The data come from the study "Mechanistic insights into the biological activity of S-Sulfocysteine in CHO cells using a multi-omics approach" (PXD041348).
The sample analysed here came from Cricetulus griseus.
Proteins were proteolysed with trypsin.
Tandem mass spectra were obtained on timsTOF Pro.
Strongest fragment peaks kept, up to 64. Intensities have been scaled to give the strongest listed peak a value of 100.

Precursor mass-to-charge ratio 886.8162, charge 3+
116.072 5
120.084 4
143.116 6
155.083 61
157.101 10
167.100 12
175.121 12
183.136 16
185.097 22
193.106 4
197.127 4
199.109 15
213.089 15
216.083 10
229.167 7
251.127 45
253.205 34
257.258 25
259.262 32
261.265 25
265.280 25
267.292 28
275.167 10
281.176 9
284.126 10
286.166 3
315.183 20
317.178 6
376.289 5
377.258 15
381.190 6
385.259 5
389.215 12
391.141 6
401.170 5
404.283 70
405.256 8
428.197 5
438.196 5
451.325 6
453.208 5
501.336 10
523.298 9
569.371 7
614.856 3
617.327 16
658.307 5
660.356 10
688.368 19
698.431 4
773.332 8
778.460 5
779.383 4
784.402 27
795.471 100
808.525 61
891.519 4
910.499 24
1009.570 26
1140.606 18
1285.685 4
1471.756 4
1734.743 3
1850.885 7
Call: (+304.21)-VPPPLPDAPGIC(+57.02)MVDPEALLPR
Confidence: almost certain, 99%
Molecular formula: C114[13C]7H197N27[15N]2O33S2 | Explained intensity: 40% | Bond coverage: 11 of 21 | Neutral mass: 2657.427 Da
Annotated peaks: 175.12 -> y1, 385.26 -> y3, 569.37 -> y5, 795.47 -> y7, 910.50 -> y8, 1009.57 -> y9, 1140.61 -> y10, 784.40 -> y14^2, 404.28 -> b1, 501.34 -> b2, 808.53 -> b5, 376.29 -> a1, 284.13 -> internal PDA, 428.20 -> internal PGIC(+57.02), 438.20 -> internal PDAPG, 617.33 -> internal PPPLPD, 658.31 -> internal PGIC(+57.02)MV